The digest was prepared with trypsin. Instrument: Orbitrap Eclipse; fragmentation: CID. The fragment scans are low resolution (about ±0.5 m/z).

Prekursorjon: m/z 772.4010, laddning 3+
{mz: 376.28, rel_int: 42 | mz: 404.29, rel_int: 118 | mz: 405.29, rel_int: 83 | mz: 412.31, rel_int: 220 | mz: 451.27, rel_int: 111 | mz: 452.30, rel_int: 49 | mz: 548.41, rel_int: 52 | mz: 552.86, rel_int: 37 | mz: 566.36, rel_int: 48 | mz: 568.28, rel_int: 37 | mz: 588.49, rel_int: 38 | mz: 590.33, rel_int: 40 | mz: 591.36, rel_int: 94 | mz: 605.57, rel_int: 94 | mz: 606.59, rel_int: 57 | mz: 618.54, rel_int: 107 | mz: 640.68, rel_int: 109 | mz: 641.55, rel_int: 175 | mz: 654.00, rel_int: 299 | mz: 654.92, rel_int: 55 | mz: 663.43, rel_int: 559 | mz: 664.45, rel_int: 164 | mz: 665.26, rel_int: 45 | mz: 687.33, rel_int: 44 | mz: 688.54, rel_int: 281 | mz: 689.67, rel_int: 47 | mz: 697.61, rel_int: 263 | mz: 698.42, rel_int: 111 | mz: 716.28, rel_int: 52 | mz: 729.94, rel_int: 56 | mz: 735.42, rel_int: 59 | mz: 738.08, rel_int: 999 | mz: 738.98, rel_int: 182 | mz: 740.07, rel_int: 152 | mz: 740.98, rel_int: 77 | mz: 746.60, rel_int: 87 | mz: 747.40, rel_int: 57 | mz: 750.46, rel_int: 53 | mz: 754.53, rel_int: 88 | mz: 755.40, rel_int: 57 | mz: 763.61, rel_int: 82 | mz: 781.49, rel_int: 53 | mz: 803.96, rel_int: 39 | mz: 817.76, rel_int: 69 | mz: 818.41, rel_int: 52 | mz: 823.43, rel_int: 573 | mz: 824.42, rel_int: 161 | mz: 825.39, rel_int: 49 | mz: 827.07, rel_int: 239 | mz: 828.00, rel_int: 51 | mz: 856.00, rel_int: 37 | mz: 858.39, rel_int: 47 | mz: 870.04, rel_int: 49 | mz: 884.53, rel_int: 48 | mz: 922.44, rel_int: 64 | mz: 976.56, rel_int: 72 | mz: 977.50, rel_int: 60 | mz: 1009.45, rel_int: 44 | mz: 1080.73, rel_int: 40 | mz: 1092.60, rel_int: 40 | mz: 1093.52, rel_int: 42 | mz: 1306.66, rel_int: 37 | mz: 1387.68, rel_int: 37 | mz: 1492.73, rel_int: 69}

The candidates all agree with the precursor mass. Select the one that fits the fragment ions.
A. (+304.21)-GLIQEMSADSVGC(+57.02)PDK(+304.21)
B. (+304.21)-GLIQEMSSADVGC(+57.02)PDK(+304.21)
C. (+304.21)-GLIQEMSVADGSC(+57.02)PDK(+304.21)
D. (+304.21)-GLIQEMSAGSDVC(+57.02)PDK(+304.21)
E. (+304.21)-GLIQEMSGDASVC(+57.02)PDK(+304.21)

(E)
Matching the b and y ions to the spectrum gives 12 for A, 11 for B, 11 for C, 13 for D and 15 for E.

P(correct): 0.99
What each peak is: y4++ at 412.31; y1+ at 451.27; y2-H2O+ at 548.41; y2+ at 566.36; b3+ at 588.49; b9++ at 618.54; b10++ at 654.00; y3+ at 663.43; y3+ isotope at 664.45; b11-H2O++ or a4+ at 688.54; b11++ at 697.61; b4+ at 716.28; b12-H2O++ at 738.08; y4+ at 823.43; y4+ isotope at 824.42; b13++ at 827.07; y5+ at 922.44; b6+ at 976.56; y6+ at 1009.45; y7+ at 1080.73; b10+ at 1306.66; b12+ at 1492.73